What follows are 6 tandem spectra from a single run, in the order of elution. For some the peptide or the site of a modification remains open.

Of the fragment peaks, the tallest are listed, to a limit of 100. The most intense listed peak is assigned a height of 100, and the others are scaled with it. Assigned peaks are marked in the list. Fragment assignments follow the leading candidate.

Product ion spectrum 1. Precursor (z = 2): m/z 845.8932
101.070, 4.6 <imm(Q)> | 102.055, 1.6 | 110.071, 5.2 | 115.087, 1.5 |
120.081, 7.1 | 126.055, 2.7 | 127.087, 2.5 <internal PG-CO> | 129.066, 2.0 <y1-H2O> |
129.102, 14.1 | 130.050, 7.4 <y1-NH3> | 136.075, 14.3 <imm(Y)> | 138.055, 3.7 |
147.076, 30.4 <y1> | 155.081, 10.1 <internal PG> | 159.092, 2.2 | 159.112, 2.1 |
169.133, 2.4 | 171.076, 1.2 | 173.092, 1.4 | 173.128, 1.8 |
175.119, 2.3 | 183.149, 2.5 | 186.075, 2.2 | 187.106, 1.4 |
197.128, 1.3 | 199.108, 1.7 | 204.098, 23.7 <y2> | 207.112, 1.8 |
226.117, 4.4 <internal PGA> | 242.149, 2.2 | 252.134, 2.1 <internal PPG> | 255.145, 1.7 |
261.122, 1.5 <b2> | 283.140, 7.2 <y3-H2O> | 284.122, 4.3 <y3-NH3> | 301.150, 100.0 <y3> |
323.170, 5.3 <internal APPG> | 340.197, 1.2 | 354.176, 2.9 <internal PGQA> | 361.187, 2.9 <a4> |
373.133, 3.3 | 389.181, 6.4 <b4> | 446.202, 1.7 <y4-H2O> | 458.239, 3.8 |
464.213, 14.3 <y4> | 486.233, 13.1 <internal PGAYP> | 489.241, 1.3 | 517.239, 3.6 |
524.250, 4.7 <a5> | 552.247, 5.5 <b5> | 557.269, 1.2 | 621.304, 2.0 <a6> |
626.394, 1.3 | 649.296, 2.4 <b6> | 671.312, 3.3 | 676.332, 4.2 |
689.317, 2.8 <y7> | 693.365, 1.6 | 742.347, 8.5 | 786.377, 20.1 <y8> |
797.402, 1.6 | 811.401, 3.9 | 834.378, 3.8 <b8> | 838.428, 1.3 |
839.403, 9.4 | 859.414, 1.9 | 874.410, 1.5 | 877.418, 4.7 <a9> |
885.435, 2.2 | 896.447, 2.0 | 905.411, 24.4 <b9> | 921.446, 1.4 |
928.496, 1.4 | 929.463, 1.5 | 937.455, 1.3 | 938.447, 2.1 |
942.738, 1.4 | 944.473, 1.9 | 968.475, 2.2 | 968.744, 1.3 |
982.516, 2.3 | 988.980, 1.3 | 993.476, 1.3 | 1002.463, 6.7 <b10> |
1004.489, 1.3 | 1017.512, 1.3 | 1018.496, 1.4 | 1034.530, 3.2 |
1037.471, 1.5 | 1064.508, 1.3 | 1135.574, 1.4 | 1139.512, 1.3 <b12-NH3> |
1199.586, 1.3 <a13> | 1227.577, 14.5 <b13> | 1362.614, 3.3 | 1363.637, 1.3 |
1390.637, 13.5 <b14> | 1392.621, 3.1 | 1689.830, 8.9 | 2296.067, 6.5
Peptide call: YPGAYPGQAPPGAYPGQ (0.99)

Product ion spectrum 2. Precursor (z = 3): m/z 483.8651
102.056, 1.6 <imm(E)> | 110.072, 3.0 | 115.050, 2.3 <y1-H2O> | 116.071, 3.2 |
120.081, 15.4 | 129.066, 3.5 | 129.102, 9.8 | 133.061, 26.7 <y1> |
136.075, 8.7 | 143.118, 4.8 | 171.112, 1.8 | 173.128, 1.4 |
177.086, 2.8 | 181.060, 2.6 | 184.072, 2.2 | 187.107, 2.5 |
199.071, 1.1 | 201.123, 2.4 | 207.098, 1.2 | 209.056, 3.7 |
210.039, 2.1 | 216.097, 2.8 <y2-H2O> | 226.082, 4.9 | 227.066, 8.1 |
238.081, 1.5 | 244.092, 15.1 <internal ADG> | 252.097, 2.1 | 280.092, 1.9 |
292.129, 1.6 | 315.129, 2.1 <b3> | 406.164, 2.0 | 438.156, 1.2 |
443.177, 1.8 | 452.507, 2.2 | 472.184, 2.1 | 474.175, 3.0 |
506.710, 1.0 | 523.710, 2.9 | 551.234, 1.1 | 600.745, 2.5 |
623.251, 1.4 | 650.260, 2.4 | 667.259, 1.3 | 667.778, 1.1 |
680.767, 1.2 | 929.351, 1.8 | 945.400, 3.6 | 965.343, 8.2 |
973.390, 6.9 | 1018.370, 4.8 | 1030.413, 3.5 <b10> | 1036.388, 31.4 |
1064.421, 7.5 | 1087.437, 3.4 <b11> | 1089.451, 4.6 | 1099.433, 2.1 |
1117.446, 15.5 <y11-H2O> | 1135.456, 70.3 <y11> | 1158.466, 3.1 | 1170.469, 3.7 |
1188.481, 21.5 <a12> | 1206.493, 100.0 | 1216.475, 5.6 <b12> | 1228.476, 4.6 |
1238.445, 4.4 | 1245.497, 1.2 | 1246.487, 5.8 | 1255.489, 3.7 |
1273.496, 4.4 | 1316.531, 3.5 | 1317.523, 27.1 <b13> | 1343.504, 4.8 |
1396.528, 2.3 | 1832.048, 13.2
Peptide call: QEGETPMAADGETN (0.30)

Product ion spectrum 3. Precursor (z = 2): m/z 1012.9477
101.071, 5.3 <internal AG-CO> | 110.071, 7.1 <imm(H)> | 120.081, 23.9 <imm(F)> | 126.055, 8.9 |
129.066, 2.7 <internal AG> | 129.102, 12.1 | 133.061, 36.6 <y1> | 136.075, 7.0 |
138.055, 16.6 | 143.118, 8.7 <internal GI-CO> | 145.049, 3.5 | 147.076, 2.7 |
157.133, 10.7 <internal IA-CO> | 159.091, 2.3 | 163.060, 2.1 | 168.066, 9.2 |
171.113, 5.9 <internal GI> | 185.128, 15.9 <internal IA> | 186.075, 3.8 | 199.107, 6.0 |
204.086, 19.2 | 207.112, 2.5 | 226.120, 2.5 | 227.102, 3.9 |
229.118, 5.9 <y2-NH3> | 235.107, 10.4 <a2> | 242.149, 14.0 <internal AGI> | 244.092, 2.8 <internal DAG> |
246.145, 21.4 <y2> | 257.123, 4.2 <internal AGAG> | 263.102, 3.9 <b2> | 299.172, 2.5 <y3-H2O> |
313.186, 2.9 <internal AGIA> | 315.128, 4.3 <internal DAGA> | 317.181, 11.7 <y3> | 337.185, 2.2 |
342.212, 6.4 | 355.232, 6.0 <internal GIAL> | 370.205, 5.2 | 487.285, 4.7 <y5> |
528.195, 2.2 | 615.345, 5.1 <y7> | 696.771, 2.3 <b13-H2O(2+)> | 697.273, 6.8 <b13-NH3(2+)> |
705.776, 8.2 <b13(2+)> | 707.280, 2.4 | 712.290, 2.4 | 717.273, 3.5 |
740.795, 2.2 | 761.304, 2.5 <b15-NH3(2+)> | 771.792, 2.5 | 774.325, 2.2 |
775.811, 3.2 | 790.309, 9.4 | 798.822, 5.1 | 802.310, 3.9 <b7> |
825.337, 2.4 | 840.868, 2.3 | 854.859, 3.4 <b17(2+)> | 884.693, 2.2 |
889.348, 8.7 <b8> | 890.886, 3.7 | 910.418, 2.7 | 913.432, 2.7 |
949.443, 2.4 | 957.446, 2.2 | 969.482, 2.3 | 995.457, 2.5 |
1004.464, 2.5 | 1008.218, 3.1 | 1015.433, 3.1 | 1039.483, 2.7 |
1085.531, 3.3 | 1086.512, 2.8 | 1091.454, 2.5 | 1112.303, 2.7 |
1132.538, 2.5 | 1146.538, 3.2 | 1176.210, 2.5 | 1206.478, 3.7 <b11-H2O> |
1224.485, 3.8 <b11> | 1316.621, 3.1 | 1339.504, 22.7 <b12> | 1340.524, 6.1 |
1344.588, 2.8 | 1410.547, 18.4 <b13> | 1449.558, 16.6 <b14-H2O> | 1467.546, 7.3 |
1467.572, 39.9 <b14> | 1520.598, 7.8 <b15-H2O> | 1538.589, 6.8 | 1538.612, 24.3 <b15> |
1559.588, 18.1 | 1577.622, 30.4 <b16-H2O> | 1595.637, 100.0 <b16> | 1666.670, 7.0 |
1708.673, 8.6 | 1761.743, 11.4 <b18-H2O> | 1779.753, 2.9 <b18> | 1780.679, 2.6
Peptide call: DFNSNSHSSTFDAGAGIALN (0.99)

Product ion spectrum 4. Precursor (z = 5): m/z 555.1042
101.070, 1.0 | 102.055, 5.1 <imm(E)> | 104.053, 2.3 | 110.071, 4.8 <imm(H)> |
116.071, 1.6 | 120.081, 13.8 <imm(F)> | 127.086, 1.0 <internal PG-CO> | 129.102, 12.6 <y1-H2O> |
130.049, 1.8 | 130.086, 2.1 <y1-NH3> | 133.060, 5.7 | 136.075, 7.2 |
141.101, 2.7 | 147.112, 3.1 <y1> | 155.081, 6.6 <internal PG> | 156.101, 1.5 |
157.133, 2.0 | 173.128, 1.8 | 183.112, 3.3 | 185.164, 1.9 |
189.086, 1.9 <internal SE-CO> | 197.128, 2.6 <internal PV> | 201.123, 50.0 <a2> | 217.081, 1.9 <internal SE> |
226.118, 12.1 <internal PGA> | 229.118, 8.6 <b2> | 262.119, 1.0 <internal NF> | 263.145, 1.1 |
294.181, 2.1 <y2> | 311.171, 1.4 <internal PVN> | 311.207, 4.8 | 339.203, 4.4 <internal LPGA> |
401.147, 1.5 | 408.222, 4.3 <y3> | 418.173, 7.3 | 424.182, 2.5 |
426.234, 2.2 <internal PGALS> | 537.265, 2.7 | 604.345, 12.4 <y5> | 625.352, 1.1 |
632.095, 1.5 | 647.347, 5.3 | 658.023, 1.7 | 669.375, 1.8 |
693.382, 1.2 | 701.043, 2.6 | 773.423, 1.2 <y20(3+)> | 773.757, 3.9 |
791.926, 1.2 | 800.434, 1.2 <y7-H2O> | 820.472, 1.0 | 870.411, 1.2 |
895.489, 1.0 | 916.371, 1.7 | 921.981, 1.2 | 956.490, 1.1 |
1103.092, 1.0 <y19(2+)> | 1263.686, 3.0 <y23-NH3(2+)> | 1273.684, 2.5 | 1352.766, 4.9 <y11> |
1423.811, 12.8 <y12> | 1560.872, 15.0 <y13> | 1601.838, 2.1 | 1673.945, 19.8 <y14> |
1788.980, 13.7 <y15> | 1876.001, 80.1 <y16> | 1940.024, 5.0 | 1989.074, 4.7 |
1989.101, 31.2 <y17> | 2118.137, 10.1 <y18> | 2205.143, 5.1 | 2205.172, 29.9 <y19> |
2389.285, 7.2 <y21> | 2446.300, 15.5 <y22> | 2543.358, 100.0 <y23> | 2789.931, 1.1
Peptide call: DLPGALSELSDLHAHKLRVDPVNFK (0.90)

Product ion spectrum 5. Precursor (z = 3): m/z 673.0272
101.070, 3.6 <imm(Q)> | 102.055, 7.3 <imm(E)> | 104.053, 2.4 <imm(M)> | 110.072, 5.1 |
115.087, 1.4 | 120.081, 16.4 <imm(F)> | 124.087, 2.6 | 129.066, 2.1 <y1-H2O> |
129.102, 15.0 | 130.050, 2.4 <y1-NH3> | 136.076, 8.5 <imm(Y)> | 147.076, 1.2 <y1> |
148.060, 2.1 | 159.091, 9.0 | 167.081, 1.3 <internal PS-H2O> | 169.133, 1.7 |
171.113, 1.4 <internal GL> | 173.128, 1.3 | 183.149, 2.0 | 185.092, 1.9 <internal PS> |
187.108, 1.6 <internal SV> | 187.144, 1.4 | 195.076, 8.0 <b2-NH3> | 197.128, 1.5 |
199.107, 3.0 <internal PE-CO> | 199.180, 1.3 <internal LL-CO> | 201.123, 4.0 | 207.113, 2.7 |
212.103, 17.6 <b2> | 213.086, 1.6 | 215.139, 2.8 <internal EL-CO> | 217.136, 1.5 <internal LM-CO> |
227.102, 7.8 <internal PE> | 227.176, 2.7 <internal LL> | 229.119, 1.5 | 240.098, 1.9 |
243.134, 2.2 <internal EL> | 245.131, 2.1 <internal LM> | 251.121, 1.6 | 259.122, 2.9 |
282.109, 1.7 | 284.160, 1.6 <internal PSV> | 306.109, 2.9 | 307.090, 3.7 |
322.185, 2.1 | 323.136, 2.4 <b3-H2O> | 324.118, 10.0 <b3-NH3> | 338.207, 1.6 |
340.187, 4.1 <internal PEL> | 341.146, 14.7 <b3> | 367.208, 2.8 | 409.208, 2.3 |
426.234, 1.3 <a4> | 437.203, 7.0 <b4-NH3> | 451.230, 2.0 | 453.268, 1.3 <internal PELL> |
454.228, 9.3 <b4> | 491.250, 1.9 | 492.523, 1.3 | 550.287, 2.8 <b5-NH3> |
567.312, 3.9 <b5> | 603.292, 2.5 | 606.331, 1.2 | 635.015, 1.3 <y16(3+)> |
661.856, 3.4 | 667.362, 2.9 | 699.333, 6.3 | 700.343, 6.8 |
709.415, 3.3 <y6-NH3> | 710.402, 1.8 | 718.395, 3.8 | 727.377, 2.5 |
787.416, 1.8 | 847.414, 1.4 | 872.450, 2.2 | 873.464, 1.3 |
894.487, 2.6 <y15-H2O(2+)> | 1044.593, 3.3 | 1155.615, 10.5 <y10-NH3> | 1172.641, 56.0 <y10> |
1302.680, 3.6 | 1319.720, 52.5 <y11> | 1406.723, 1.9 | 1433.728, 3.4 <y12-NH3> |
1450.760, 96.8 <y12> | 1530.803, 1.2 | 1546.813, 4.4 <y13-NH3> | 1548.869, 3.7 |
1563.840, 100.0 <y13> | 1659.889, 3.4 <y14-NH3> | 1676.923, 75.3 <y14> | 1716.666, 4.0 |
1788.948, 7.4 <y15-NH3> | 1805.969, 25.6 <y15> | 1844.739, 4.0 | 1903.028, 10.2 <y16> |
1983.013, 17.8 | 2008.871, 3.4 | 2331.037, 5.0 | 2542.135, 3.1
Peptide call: NPELLMFPSVYPGLRRQ (0.99)

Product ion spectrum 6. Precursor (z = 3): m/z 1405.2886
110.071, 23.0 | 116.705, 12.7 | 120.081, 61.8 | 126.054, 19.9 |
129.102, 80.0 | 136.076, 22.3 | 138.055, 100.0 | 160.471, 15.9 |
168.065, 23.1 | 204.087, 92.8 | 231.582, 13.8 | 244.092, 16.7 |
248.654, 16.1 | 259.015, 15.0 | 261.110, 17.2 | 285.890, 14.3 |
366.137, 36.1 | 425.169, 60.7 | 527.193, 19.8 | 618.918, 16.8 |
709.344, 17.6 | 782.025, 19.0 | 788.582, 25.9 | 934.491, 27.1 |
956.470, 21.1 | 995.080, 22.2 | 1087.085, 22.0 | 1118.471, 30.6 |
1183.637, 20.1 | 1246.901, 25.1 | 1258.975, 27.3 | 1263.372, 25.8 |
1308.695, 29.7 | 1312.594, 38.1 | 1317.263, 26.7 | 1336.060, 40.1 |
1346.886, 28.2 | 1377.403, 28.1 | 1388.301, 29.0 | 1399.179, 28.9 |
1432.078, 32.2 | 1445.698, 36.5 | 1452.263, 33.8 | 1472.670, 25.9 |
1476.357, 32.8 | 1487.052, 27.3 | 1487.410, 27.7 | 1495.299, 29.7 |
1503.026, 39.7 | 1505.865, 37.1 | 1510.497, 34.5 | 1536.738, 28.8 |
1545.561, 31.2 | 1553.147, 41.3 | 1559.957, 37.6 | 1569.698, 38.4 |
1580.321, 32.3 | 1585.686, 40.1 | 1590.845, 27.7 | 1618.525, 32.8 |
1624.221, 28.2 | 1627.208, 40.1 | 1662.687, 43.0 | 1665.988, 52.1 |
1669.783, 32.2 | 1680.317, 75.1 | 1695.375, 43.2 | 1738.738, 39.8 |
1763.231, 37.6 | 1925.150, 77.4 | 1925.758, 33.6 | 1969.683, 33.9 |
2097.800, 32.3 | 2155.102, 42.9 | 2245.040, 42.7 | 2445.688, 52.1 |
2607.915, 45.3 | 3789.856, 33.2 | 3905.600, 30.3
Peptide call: no peptide assigned

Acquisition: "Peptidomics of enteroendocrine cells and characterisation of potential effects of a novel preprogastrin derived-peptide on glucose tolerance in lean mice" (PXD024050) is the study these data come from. The sample is from Mus musculus. The peptides were analyzed without enzymatic digestion. Acquisition was done on Q Exactive.